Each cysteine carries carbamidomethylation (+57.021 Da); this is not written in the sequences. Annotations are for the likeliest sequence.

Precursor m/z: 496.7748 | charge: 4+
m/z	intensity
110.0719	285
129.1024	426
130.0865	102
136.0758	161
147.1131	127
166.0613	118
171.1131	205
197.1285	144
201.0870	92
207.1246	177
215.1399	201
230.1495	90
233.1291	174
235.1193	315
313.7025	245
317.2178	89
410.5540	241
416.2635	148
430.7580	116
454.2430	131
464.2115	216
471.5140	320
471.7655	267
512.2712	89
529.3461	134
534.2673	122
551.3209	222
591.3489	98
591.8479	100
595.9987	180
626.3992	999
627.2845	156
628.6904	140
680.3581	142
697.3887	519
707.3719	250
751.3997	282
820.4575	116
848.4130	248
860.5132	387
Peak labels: {"y3 +LQR": 416.26, "y4 +L": 529.35, "y5 +P": 626.40, "y5(2+)": 313.70, "y7 +PH": 860.51, "y7(2+)": 430.76, "y10(2+) +AIH": 591.35, "y12(2+) +PD": 697.39, "y15(3+) +YTK": 596.00, "y16(4+) +P": 471.51, "a2": 171.11, "int(HP-CO)": 207.12, "int(TK)": 230.15, "int(HP)": 235.12, "int(PDAIH)": 534.27, "immonium H": 110.07, "immonium Y": 136.08, "y16(4+) M+1": 471.77, "y10(2+) M+1": 591.85}
Candidate peptides:
  TPYTKPDAIHPHPLLQR, 90%
Modifications: none | Formula: C91H142N26O24 | Monoisotopic mass: 1983.0690 Da | Precursor error: +0.5 ppm | Backbone bonds with an ion: 8 of 16 | Protein match: Oxidative stress-induced growth inhibitor 1 (OSGIN1, Q9UJX0) | Species: Homo sapiens

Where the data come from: Source organism: Homo sapiens. Ions fragmented via HCD.